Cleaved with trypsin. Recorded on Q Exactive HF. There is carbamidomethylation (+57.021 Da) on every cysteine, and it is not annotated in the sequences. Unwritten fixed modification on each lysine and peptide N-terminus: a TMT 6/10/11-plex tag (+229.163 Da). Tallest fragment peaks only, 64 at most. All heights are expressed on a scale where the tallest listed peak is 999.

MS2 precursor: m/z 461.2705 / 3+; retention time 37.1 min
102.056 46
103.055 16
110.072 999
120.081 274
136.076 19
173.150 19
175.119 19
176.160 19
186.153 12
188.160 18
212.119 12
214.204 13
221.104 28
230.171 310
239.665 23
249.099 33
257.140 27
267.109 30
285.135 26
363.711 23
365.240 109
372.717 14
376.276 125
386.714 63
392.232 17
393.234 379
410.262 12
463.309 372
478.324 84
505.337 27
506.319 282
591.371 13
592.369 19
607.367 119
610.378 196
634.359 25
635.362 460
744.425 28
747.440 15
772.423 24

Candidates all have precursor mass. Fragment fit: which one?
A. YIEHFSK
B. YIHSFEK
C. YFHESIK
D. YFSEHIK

A, sequence YIEHFSK. How many b and y ions does each candidate match? 9 for A, 3 for B, 2 for C and 2 for D.

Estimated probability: 99%
Labelled peaks:
H immonium 110.07
b3 635.36
b1 393.23
y2 463.31
whole tag 230.17
b2 506.32
F immonium 120.08
y3 610.38
y1 376.28
a3 607.37
a1 365.24
a2 478.32
b4++ 386.71
E immonium 102.06
EH-H2O internal 249.10
EH internal 267.11
a4 744.43
HF-CO internal 257.14
HF internal 285.14
b4 772.42
Y immonium 136.08
y3-H2O 592.37
y4 747.44